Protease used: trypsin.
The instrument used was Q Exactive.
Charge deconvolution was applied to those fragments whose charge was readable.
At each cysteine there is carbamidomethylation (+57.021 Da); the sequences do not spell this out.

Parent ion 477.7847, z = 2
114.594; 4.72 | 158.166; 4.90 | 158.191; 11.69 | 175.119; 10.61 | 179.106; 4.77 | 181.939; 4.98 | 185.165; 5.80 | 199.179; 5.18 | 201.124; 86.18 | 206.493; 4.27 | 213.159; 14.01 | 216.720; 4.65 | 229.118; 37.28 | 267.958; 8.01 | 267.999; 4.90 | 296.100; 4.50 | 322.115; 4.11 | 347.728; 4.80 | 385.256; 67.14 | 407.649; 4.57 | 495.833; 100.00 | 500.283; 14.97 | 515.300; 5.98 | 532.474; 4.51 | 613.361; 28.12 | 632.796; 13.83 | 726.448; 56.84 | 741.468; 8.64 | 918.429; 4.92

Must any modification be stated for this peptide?
No, none.

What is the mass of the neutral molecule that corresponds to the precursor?
953.555 Da, the result of (m/z minus 1.00728) times 2.

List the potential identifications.
DILIDPIR (99%)

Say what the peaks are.
201.124: a(2), 385.256: y(3), 726.448: y(6), 229.118: b(2), 613.361: y(5), 500.283: y(4), 175.119: y(1)

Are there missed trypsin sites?
No.